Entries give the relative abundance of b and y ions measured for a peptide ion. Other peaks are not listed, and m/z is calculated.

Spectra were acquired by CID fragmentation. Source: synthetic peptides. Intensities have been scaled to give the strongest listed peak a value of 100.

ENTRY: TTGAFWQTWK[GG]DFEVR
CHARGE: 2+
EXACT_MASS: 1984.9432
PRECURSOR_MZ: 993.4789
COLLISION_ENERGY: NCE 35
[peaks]
1. Ion at 331.161, int. 2 b4
2. Ion at 403.230, int. 12 y3
3. Ion at 478.230, int. 5 b5
4. Ion at 550.298, int. 33 y4
5. Ion at 661.320, int. 2 b10^2
6. Ion at 664.309, int. 14 b6
7. Ion at 665.325, int. 61 y5
8. Ion at 718.833, int. 3 b11^2
9. Ion at 754.868, int. 17 y10^2
10. Ion at 792.367, int. 17 b7
11. Ion at 828.402, int. 34 y11^2
12. Ion at 863.920, int. 6 y12^2
13. Ion at 892.431, int. 44 y13^2
14. Ion at 893.415, int. 9 b8
15. Ion at 906.423, int. 2 b14^2
16. Ion at 907.463, int. 58 y6
17. Ion at 942.955, int. 10 y14^2
18. Ion at 1079.495, int. 5 b9
19. Ion at 1093.542, int. 60 y7
20. Ion at 1194.590, int. 100 y8
21. Ion at 1321.632, int. 20 b10
22. Ion at 1322.649, int. 76 y9
23. Ion at 1436.659, int. 17 b11
24. Ion at 1508.728, int. 49 y10
25. Ion at 1583.728, int. 9 b12
26. Ion at 1655.797, int. 10 y11
27. Ion at 1712.770, int. 12 b13
28. Ion at 1783.855, int. 1 y13
29. Ion at 1811.839, int. 13 b14
//

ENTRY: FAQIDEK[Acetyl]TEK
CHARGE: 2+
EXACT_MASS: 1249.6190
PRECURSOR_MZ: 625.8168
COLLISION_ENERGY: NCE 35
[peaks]
1. Ion at 219.113, int. 10 b2
2. Ion at 276.155, int. 6 y2
3. Ion at 338.679, int. 1 y5^2
4. Ion at 347.171, int. 44 b3
5. Ion at 377.203, int. 16 y3
6. Ion at 396.193, int. 3 y6^2
7. Ion at 437.719, int. 1 b7^2
8. Ion at 460.255, int. 23 b4
9. Ion at 488.243, int. 2 b8^2
10. Ion at 516.764, int. 64 y8^2
11. Ion at 547.309, int. 17 y4
12. Ion at 552.764, int. 12 b9^2
13. Ion at 575.282, int. 12 b5
14. Ion at 676.351, int. 24 y5
15. Ion at 704.325, int. 4 b6
16. Ion at 791.378, int. 100 y6
17. Ion at 874.430, int. 8 b7
18. Ion at 904.462, int. 85 y7
19. Ion at 975.478, int. 3 b8
20. Ion at 1032.521, int. 22 y8
21. Ion at 1103.558, int. 4 y9
22. Ion at 1104.521, int. 9 b9
//

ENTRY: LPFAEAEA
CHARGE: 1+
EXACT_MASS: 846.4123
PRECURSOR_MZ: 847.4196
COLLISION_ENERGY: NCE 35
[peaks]
1. Ion at 358.213, int. 6 b3
2. Ion at 419.177, int. 4 y4
3. Ion at 429.250, int. 9 b4
4. Ion at 490.214, int. 2 y5
5. Ion at 558.292, int. 36 b5
6. Ion at 629.329, int. 53 b6
7. Ion at 637.283, int. 3 y6
8. Ion at 734.336, int. 9 y7
9. Ion at 758.372, int. 100 b7
//

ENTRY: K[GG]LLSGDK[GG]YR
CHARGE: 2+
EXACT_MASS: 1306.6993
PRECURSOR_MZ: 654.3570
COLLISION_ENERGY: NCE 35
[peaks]
1. Ion at 338.182, int. 7 y2
2. Ion at 356.229, int. 24 b2
3. Ion at 469.313, int. 53 b3
4. Ion at 556.345, int. 15 b4
5. Ion at 580.320, int. 22 y3
6. Ion at 613.367, int. 5 b5
7. Ion at 695.347, int. 5 y4
8. Ion at 728.394, int. 11 b6
9. Ion at 752.369, int. 34 y5
10. Ion at 839.401, int. 94 y6
11. Ion at 952.485, int. 100 y7
12. Ion at 970.532, int. 4 b7
13. Ion at 1065.569, int. 7 y8
14. Ion at 1133.595, int. 5 b8
//

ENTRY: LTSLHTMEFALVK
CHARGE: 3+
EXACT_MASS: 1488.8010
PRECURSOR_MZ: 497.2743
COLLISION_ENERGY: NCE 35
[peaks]
1. Ion at 215.139, int. 16 b2
2. Ion at 215.655, int. 1 y4^2
3. Ion at 392.705, int. 2 b7^2
4. Ion at 419.231, int. 1 y7^2
5. Ion at 430.302, int. 3 y4
6. Ion at 457.226, int. 1 b8^2
7. Ion at 469.754, int. 3 y8^2
8. Ion at 538.284, int. 9 y9^2
9. Ion at 552.314, int. 1 b5
10. Ion at 566.279, int. 6 b10^2
11. Ion at 577.371, int. 4 y5
12. Ion at 594.826, int. 5 y10^2
13. Ion at 622.821, int. 4 b11^2
14. Ion at 638.342, int. 100 y11^2
15. Ion at 672.355, int. 2 b12^2
16. Ion at 688.866, int. 56 y12^2
17. Ion at 706.413, int. 6 y6
18. Ion at 837.454, int. 2 y7
19. Ion at 938.502, int. 2 y8
//

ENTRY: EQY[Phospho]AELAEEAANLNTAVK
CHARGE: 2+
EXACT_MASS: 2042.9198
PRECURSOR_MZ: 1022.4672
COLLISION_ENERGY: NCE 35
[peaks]
1. Ion at 317.218, int. 3 y3
2. Ion at 418.266, int. 9 y4
3. Ion at 451.259, int. 6 y9^2
4. Ion at 501.138, int. 6 b3
5. Ion at 532.309, int. 26 y5
6. Ion at 572.175, int. 4 b4
7. Ion at 580.301, int. 6 y11^2
8. Ion at 615.820, int. 7 y12^2
9. Ion at 645.393, int. 26 y6
10. Ion at 672.362, int. 10 y13^2
11. Ion at 701.218, int. 10 b5
12. Ion at 759.436, int. 74 y7
13. Ion at 772.402, int. 7 y15^2
14. Ion at 814.302, int. 28 b6
15. Ion at 830.473, int. 70 y8
16. Ion at 885.339, int. 38 b7
17. Ion at 893.917, int. 24 y16^2
18. Ion at 901.510, int. 73 y9
19. Ion at 957.946, int. 33 y17^2
20. Ion at 1014.382, int. 16 b8
21. Ion at 1030.553, int. 41 y10
22. Ion at 1143.424, int. 24 b9
23. Ion at 1159.595, int. 100 y11
24. Ion at 1214.461, int. 29 b10
25. Ion at 1230.632, int. 98 y12
26. Ion at 1285.498, int. 29 b11
27. Ion at 1343.717, int. 51 y13
28. Ion at 1399.541, int. 13 b12
29. Ion at 1472.759, int. 22 y14
30. Ion at 1512.625, int. 7 b13
31. Ion at 1543.796, int. 10 y15
32. Ion at 1626.668, int. 6 b14
33. Ion at 1727.716, int. 4 b15
34. Ion at 1786.826, int. 3 y16
35. Ion at 1798.753, int. 2 b16
36. Ion at 1897.822, int. 8 b17
//

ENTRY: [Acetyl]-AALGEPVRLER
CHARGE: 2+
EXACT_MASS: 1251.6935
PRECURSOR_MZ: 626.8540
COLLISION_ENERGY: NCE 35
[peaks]
1. Ion at 175.119, int. 1 y1
2. Ion at 185.092, int. 6 b2
3. Ion at 298.176, int. 23 b3
4. Ion at 304.162, int. 4 y2
5. Ion at 336.711, int. 3 y5^2
6. Ion at 355.198, int. 20 b4
7. Ion at 385.238, int. 100 y6^2
8. Ion at 417.246, int. 13 y3
9. Ion at 449.759, int. 4 y7^2
10. Ion at 478.270, int. 11 y8^2
11. Ion at 484.240, int. 2 b5
12. Ion at 534.812, int. 15 y9^2
13. Ion at 539.798, int. 2 b10^2
14. Ion at 570.330, int. 18 y10^2
15. Ion at 573.347, int. 3 y4
16. Ion at 769.468, int. 14 y6
17. Ion at 836.462, int. 9 b8
18. Ion at 898.510, int. 1 y7
19. Ion at 949.547, int. 6 b9
20. Ion at 955.532, int. 11 y8
21. Ion at 1068.616, int. 1 y9
22. Ion at 1078.589, int. 67 b10
//

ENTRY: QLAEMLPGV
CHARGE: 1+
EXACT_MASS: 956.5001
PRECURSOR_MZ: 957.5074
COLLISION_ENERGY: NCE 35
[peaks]
1. Ion at 385.245, int. 2 y4
2. Ion at 442.230, int. 2 b4
3. Ion at 573.270, int. 8 b5
4. Ion at 686.354, int. 100 b6
5. Ion at 716.365, int. 1 y7
6. Ion at 783.407, int. 3 b7
7. Ion at 840.428, int. 4 b8
//